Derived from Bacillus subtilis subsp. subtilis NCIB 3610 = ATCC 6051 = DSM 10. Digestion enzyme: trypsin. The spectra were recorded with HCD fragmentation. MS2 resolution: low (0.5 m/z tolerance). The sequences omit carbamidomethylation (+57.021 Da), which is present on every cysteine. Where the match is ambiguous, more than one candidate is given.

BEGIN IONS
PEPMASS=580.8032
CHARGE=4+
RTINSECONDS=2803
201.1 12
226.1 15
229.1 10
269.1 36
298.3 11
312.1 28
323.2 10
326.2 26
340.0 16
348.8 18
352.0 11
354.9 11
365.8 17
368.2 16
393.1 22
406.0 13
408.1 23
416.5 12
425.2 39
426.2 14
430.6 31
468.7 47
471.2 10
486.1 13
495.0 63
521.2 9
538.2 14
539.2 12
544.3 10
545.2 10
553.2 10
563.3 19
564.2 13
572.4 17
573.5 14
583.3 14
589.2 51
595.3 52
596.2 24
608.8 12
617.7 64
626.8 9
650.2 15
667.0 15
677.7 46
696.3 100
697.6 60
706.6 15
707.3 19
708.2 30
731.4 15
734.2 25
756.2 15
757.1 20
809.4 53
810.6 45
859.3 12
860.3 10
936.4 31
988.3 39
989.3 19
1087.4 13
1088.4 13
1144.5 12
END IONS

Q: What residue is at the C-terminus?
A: R (arginine).

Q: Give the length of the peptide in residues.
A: Residues: 21.

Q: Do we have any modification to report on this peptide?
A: The answer is no.

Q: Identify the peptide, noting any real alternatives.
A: KGHMEFEEVGPGNVLTGLIHR
Reliability: 99%
Lower-ranked matches: none

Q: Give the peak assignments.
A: 696.3 -> y6, 617.7 -> y12++, 495.0 -> b8++, 809.4 -> y7, 595.3 -> y5, 589.2 -> y11++, 425.2 -> y3, 988.3 -> b8, 430.6 -> b7++, 312.1 -> y2, 596.2 -> y5 isotope, 393.1 -> y11+++, 989.3 -> b8 isotope, 707.3 -> b13++, 348.8 -> y6++, 365.8 -> b6++, 756.2 -> b14++, 731.4 -> y14++ or y20+++, 667.0 -> y13++, 583.3 -> b5, 426.2 -> y3 isotope, 538.2 -> y4, 1087.4 -> b9, 1144.5 -> b10, 859.3 -> b7, 298.3 -> y5++, 544.3 -> b9++, 323.2 -> b3, 521.2 -> y4-NH3